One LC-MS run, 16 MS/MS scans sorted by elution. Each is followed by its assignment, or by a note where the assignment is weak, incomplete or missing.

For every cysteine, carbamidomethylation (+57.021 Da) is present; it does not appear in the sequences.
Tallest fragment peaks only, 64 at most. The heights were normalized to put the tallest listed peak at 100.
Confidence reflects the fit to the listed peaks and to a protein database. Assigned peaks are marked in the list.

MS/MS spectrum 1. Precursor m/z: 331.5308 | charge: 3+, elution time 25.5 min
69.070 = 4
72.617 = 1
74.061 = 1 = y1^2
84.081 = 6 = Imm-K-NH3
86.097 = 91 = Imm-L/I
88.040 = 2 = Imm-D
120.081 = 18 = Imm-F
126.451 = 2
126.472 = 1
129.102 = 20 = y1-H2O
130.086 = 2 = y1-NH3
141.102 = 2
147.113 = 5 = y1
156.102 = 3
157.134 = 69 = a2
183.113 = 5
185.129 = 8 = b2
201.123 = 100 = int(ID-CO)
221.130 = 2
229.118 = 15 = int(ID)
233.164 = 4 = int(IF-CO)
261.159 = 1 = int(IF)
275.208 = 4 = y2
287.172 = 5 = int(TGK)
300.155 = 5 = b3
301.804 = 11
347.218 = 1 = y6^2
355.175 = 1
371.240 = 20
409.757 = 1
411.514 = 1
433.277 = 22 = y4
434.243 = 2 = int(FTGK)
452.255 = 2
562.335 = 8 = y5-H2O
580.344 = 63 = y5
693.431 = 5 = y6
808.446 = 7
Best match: AIDIFTGKK
Estimated confidence: almost certain, 99%
Precursor error: +0.3 ppm | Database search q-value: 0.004 | Order taken from the database: A1-I2, T6-G7

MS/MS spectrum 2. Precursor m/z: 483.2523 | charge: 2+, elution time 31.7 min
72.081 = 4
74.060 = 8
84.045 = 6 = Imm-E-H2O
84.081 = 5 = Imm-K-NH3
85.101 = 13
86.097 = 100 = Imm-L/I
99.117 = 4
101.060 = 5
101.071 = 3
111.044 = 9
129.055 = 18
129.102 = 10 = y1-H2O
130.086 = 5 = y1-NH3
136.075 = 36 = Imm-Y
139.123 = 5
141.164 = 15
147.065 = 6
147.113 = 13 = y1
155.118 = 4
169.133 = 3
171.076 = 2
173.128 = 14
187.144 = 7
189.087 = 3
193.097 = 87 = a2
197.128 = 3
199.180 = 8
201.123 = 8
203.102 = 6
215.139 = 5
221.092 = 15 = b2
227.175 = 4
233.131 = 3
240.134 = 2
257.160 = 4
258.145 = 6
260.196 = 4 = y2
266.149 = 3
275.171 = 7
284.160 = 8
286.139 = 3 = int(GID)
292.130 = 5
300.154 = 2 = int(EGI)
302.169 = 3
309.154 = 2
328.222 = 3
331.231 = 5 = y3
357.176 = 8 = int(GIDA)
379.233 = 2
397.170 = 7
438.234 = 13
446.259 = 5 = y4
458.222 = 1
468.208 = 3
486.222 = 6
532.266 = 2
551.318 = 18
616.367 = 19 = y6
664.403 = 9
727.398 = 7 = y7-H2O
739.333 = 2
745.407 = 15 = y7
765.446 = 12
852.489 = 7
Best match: GYEGIDAIK
Estimated confidence: almost certain, 99%
Precursor error: +3.6 ppm | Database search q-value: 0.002 | Order taken from the database: G1-Y2, G4-I5

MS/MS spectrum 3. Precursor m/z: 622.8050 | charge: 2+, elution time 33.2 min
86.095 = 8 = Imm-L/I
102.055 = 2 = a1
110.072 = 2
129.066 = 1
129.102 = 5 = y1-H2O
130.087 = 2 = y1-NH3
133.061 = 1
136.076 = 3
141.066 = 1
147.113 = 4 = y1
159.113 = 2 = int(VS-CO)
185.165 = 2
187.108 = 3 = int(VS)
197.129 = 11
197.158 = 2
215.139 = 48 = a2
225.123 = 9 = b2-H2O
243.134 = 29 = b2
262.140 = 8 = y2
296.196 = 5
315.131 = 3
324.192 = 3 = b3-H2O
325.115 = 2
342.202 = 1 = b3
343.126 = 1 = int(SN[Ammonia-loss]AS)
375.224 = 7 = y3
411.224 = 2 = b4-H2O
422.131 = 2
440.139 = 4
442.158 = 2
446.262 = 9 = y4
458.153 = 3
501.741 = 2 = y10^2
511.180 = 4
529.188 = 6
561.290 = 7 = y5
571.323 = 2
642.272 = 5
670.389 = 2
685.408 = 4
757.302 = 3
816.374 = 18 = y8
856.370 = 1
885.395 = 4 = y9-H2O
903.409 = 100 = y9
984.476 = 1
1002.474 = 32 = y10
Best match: ELVSN[Ammonia-loss]ASDALDK
Estimated confidence: more likely than not, 70%
Runners-up: something else (less likely, 30%)

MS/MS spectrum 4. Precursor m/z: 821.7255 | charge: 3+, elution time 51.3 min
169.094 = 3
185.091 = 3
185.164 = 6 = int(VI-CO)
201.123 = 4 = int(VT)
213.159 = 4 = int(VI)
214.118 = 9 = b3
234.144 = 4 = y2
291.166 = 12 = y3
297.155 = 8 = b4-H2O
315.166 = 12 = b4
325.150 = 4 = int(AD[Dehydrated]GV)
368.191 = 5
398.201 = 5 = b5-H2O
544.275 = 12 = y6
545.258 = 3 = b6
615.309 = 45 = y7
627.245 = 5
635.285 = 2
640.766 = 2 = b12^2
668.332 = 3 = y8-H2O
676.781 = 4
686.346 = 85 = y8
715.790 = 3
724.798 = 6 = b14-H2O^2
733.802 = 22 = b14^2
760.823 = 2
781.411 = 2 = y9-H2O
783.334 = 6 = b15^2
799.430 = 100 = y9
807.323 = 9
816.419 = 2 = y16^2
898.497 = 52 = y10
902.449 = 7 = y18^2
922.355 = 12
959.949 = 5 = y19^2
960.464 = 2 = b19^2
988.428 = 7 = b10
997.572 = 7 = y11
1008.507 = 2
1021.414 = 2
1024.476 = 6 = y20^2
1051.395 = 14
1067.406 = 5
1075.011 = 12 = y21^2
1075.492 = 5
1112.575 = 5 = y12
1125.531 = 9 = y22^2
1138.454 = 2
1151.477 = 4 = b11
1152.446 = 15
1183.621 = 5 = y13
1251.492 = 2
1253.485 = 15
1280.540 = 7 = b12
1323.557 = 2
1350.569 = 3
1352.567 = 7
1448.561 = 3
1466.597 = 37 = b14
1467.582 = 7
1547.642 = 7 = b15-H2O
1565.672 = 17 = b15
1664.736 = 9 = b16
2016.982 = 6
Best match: GGVTTEDGDRYEADVVIAAD[Dehydrated]GVGSK
Estimated confidence: highly likely, 85%
Runners-up: something else (less likely, 15%)
Precursor error: -0.6 ppm | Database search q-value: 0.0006 | Order taken from the database: G1-V3, G8-D9, D20-V22, S24-K25

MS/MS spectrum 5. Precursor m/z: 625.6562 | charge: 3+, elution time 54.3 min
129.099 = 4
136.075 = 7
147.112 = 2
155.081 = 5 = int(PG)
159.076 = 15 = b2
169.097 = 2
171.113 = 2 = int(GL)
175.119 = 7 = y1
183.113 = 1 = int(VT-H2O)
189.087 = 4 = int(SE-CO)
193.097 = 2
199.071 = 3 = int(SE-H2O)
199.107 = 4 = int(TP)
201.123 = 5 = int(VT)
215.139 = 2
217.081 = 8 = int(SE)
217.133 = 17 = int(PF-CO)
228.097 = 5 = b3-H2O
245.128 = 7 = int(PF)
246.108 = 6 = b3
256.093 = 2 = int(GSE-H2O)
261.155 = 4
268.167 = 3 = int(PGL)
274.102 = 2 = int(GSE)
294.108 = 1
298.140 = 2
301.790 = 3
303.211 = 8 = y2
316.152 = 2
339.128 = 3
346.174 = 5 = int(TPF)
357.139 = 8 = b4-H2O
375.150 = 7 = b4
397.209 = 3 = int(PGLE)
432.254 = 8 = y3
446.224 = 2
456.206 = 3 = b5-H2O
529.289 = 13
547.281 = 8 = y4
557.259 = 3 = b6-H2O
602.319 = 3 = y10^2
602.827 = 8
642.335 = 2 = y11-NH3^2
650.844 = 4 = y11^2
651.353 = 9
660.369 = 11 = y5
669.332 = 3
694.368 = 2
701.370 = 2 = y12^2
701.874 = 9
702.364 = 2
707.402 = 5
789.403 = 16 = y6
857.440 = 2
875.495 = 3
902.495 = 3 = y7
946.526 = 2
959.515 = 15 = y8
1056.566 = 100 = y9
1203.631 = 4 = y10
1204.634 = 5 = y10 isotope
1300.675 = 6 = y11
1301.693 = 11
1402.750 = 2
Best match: TGSEVTPFPGLEIDEKR
Estimated confidence: almost certain, 99%
Precursor error: +2.5 ppm | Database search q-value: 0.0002 | Order taken from the database: T1-G2

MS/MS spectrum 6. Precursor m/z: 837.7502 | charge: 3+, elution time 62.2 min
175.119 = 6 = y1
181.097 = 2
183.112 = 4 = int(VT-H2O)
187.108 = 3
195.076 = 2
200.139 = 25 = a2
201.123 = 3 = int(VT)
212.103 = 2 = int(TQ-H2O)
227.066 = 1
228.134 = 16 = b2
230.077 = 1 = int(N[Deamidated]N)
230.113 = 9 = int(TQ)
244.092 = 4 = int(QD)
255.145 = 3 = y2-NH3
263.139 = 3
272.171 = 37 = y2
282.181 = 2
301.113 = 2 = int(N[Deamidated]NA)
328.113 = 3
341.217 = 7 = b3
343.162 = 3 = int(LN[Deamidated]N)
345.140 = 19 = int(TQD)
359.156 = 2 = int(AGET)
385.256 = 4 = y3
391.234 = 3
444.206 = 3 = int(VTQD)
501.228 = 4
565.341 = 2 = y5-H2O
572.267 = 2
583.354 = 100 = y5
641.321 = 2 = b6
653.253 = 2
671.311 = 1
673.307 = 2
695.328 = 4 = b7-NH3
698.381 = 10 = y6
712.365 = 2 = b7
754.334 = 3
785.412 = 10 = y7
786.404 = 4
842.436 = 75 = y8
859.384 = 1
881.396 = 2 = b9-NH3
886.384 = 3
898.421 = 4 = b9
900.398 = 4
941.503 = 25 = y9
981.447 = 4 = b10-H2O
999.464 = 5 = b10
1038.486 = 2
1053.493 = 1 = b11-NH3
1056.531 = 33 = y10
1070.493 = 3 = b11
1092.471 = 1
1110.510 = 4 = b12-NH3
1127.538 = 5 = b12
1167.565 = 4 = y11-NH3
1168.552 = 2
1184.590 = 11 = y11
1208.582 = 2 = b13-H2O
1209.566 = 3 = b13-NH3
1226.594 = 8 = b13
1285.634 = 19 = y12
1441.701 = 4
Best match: NILN[Deamidated]NAAGETAGVTQDVGSDPTLPR
Estimated confidence: about even, 50%
Runners-up: NILNN[Deamidated]AAGETAGVTQDVGSDPTLPR (about even, 45%)

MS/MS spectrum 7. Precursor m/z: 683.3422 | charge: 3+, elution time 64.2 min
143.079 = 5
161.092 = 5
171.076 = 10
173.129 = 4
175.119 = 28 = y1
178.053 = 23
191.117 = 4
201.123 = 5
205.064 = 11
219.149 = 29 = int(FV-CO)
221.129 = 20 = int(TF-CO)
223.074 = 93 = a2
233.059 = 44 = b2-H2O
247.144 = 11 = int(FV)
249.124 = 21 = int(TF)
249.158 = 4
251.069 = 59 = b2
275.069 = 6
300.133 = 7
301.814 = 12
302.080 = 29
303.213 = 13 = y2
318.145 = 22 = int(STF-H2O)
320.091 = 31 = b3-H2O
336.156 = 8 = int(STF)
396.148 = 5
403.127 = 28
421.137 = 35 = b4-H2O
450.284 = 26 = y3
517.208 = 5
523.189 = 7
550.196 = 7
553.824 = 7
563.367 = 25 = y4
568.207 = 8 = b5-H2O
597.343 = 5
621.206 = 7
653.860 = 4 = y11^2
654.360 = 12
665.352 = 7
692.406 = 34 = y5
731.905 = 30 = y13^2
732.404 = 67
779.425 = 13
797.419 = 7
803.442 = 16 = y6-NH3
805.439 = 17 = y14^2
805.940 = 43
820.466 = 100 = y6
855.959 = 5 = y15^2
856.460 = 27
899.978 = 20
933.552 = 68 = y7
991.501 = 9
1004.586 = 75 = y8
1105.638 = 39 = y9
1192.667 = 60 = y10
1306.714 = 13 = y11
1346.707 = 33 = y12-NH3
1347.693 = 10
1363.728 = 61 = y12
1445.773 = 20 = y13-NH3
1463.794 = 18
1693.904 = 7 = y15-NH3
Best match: M[Dioxidation]SSTFVGNSTAIQELFKR
Estimated confidence: highly likely, 85%
Runners-up: something else (less likely, 15%)
Precursor error: +0.2 ppm | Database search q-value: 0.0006 | Order taken from the database: M1-S2

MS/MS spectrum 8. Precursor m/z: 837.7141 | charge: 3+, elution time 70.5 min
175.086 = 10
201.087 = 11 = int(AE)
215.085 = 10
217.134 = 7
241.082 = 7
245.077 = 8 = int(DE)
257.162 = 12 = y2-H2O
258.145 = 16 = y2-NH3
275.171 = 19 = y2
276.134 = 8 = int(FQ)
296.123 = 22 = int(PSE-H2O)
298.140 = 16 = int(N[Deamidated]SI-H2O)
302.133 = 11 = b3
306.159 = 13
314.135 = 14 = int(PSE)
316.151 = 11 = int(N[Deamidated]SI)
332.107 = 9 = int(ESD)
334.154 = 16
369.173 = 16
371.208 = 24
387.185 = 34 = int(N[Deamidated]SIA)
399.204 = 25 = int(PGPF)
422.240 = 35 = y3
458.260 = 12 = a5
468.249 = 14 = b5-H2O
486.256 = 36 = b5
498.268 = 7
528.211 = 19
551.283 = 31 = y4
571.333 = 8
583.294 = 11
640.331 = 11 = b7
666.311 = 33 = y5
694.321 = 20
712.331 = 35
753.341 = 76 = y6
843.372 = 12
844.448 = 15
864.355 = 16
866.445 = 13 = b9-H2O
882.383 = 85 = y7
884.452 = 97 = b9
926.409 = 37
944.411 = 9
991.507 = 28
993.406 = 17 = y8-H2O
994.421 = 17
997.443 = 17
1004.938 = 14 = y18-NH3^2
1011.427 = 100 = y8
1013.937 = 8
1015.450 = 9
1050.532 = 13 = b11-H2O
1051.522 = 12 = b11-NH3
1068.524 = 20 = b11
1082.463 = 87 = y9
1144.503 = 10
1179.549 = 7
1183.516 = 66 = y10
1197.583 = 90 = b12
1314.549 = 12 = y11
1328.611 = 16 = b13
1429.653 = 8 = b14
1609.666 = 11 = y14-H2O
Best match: VN[Deamidated]SIAPGPFPSEMTAEESDEFQK
Estimated confidence: almost certain, 98%
Precursor error: +1.8 ppm | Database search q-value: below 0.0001 | Order taken from the database: V1-S3, I4-A5, P6-G7, P8-F9, P10-S11, Q22-K23

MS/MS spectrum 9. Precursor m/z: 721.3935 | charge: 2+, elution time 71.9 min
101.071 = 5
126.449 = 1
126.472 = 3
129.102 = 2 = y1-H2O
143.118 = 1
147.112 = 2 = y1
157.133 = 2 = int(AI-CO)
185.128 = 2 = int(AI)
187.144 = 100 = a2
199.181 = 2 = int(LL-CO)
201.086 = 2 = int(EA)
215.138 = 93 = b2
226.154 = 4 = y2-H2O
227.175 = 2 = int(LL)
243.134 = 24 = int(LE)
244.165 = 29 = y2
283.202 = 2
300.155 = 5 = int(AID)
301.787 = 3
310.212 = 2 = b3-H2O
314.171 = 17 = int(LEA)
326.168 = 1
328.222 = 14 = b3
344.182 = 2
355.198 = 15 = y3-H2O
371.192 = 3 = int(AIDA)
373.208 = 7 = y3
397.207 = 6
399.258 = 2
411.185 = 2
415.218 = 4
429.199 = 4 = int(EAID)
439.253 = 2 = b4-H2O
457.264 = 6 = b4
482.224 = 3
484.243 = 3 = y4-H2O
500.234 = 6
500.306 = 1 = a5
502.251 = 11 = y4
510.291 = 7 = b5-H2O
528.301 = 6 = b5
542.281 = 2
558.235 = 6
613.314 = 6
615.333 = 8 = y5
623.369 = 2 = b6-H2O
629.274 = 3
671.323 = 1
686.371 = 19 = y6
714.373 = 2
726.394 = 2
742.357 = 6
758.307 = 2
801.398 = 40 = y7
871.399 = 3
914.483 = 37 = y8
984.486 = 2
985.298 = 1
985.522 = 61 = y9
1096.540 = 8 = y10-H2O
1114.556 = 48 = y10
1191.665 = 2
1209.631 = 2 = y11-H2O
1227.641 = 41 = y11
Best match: TLLEAIDAIEQ[Deamidated]PK
Estimated confidence: almost certain, 99%
Precursor error: +0.9 ppm | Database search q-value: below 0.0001 | Order taken from the database: T1-L2

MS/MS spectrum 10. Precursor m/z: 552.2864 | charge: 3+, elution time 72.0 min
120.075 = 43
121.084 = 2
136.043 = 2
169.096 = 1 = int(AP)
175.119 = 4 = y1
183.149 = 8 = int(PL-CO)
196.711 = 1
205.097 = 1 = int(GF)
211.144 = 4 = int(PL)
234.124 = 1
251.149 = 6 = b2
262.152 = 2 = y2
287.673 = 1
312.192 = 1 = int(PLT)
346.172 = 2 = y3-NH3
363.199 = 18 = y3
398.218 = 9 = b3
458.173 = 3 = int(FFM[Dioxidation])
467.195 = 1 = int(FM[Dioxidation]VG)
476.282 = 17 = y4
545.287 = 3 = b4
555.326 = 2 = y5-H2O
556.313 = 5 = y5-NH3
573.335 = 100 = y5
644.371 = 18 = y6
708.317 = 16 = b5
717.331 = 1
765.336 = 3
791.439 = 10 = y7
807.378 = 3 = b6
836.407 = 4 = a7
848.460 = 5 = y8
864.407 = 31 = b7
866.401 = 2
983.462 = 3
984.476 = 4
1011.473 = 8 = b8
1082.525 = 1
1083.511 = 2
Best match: LHFFM[Dioxidation]VGFAPLTSR
Estimated confidence: highly likely, 90%
Precursor error: +2.2 ppm | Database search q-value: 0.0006 | Order taken from the database: L1-H2

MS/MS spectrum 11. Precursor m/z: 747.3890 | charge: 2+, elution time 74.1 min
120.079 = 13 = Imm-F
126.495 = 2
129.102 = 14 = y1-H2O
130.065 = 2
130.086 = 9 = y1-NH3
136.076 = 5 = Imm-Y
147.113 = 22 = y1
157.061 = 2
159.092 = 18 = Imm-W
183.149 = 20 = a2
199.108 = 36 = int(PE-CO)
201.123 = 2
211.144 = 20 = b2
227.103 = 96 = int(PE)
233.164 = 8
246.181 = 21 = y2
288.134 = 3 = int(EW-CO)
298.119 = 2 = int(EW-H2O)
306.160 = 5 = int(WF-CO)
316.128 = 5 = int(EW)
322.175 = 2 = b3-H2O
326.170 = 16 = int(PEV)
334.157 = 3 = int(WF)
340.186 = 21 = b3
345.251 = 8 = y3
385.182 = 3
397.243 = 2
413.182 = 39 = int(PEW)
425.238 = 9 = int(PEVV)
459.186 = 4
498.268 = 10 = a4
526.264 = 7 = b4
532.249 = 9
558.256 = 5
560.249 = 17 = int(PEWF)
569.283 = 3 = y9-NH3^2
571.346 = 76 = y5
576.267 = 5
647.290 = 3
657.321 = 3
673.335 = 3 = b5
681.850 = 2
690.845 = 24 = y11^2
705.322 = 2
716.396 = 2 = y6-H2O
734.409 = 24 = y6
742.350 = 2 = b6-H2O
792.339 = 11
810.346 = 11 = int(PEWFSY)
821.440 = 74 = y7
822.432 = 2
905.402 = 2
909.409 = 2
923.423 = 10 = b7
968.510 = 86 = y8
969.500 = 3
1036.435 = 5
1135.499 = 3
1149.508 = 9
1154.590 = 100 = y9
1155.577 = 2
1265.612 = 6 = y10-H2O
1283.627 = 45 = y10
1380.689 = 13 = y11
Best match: IPEWFSYPEVVK
Estimated confidence: almost certain, 99%
Precursor error: +2.2 ppm | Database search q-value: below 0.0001 | Order taken from the database: P8-E9

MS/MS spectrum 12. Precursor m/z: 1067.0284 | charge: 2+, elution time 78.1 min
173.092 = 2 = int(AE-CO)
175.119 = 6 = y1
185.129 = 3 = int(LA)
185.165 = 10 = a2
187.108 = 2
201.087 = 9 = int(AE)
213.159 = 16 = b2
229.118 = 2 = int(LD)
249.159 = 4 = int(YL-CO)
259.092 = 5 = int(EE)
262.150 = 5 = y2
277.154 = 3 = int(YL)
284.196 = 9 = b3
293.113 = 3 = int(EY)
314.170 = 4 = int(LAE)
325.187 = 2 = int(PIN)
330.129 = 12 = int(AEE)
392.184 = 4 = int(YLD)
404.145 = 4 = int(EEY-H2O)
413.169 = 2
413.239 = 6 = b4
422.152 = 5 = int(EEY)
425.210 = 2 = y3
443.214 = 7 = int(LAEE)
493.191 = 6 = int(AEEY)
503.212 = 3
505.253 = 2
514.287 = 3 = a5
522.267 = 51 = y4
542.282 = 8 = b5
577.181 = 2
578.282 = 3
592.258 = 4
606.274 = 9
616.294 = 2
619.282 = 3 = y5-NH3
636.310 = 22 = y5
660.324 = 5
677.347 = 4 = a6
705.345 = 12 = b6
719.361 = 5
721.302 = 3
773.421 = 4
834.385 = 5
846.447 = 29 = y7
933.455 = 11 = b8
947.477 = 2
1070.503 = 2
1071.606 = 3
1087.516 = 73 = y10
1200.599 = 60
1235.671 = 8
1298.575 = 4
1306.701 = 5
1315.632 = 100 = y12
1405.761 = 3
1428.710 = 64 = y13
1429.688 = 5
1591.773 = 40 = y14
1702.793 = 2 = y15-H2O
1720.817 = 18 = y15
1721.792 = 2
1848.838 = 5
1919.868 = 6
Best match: VLAEEYLDIN[Ammonia-loss]GSPINPYSR
Estimated confidence: more likely than not, 70%
Runners-up: something else (less likely, 30%)

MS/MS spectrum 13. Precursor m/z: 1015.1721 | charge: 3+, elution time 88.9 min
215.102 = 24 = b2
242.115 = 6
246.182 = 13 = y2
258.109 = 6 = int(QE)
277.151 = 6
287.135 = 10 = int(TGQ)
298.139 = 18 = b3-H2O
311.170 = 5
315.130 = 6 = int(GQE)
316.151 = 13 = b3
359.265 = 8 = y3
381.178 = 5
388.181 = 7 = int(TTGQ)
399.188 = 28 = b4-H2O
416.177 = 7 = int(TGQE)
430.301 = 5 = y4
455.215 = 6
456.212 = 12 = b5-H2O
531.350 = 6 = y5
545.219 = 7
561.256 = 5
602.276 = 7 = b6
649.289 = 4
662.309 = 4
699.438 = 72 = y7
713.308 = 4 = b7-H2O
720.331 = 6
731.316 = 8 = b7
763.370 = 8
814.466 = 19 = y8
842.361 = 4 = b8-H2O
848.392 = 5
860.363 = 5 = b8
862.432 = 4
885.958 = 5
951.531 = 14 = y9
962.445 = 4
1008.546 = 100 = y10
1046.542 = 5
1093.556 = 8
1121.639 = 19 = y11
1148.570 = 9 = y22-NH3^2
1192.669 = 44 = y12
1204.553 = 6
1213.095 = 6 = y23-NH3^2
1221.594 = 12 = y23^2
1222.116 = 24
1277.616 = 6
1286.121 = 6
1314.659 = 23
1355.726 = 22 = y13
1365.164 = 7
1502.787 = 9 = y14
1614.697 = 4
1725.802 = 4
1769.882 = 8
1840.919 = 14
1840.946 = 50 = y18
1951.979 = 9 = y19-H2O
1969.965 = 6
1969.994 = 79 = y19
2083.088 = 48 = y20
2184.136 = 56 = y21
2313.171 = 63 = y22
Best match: DVTTGQEETLEAN[Ammonia-loss]GLFYAIGHDPATALVK
Estimated confidence: more likely than not, 70%
Runners-up: something else (less likely, 30%)

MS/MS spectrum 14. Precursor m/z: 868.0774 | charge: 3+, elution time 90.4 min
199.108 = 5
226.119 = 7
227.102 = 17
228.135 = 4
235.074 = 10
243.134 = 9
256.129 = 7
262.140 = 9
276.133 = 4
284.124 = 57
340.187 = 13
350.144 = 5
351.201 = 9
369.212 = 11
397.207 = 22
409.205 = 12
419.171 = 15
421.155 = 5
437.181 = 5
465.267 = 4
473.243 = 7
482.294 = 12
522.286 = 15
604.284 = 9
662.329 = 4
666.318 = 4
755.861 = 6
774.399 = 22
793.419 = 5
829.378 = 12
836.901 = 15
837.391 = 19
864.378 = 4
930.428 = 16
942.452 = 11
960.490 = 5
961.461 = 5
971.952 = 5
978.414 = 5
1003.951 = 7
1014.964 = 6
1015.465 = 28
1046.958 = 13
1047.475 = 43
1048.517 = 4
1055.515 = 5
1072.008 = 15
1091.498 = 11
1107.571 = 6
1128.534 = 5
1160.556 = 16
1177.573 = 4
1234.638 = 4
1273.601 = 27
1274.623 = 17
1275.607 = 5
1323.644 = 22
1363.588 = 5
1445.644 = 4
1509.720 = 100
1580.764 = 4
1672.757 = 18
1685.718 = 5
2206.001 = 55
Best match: not identified

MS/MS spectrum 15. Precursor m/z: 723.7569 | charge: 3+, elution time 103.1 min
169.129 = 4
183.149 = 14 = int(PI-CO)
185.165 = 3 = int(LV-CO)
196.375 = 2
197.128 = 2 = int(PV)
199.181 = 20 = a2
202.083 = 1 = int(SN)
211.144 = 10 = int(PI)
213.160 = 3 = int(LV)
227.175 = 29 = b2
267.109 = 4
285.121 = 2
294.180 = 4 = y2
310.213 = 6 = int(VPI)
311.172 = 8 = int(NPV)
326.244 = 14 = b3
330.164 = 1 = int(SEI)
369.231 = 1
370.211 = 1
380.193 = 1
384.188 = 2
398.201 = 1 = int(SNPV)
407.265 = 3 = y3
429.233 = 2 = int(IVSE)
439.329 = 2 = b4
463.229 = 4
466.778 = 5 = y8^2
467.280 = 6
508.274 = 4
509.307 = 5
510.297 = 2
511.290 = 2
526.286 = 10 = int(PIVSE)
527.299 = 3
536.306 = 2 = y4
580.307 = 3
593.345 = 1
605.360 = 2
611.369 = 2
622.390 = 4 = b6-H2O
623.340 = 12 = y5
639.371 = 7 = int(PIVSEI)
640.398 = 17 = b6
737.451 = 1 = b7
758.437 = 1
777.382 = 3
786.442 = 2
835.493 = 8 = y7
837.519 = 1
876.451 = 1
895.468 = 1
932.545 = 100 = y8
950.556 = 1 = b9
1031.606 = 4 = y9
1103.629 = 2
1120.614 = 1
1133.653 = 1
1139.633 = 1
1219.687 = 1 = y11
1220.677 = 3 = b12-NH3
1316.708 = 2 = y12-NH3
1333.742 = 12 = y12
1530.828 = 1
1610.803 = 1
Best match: ILVISNPVNSTVPIVSEIFK
Estimated confidence: almost certain, 99%
Precursor error: +1.5 ppm | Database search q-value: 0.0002 | Order taken from the database: S5-N6, S10-T11, I14-V15, F19-K20

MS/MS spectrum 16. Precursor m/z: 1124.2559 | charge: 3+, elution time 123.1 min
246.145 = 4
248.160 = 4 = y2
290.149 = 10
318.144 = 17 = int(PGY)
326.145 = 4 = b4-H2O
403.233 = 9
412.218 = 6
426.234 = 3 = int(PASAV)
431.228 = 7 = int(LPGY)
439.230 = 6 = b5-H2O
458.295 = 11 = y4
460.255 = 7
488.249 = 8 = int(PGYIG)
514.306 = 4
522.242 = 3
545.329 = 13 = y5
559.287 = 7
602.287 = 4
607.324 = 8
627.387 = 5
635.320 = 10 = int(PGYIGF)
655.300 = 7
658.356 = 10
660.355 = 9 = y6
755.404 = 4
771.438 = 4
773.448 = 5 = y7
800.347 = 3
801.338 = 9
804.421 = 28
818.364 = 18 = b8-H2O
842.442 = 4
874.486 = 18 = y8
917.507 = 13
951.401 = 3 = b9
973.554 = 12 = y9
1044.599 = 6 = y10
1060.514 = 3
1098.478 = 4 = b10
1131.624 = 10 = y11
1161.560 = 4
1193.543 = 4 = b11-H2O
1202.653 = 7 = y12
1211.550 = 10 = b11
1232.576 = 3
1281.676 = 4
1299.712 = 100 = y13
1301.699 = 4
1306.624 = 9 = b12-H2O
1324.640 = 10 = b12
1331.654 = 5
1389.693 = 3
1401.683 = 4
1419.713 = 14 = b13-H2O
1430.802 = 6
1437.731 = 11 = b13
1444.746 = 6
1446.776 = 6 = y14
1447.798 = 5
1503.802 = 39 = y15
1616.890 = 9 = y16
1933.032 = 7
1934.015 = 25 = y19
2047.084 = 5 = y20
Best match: TQGGLTYN[Deamidated]DFLLLPGYIGFPASAVTLDSPITK
Estimated confidence: highly likely, 95%
Precursor error: +2.2 ppm | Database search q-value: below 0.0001 | Order taken from the database: T1-D9, P14-Y16, P29-I30, T31-K32

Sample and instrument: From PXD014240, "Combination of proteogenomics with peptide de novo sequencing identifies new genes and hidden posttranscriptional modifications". Organism of origin: Sordaria macrospora. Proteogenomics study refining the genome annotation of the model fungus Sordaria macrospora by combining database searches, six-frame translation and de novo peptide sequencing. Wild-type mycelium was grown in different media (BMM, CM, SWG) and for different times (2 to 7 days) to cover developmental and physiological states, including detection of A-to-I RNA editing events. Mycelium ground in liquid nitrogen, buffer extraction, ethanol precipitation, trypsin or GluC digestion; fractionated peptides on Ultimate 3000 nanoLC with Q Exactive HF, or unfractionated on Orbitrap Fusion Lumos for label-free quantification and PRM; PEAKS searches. Sample details: strain: R19027 (wild type); genotype: wild type; genome: PRJNA391581; material: mycelium; time: 7 days; medium: BMM liquid medium; method: trypsin digestion, pH 8. Enzyme: trypsin.